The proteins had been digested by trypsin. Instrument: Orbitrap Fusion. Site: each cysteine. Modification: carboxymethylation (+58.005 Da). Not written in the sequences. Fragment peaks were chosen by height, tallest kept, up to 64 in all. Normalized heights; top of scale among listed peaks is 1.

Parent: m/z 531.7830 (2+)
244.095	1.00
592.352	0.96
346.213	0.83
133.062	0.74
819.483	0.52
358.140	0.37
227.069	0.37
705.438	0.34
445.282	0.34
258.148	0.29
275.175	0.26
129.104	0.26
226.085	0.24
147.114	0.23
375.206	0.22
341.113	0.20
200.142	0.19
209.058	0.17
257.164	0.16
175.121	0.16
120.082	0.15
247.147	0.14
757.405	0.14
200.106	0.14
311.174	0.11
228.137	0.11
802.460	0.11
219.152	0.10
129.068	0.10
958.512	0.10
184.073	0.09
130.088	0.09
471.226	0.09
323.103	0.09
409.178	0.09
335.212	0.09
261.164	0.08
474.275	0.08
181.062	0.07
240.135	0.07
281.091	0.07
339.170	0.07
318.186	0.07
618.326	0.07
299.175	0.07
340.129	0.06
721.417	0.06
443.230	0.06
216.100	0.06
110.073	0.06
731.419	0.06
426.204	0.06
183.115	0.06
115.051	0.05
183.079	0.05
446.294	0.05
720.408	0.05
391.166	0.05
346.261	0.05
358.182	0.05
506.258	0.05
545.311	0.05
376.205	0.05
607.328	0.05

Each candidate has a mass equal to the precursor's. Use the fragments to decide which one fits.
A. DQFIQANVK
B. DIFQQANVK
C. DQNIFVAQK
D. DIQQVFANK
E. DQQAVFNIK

Candidate C: DQNIFVAQK. In terms of matched b and y ions, the counts are 5 for A, 2 for B, 11 for C, 3 for D and 5 for E.

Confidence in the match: 0.99
Fragment annotation: 147.114 -> y(1) +K; 275.175 -> y(2) +Q; 346.213 -> y(3) +A; 445.282 -> y(4) +V; 592.352 -> y(5) +F; 705.438 -> y(6) +I; 819.483 -> y(7) +N; 474.275 -> y(8)^2 +Q; 244.095 -> b(2) +DQ; 358.140 -> b(3) +N; 471.226 -> b(4) +I; 129.104 -> y(1)-H2O; 130.088 -> y(1)-NH3; 257.164 -> y(2)-H2O; 258.148 -> y(2)-NH3; 802.460 -> y(7)-NH3; 226.085 -> b(2)-H2O; 227.069 -> b(2)-NH3; 340.129 -> b(3)-H2O; 341.113 -> b(3)-NH3; 216.100 -> a(2); 443.230 -> a(4); 200.106 -> internal-AQ; 200.142 -> internal-NI-CO; 219.152 -> internal-FV-CO; 228.137 -> internal-NI; 247.147 -> internal-FV; 261.164 -> internal-IF; 299.175 -> internal-VAQ; 318.186 -> internal-FVA; 375.206 -> internal-NIF; 120.082 -> imm. F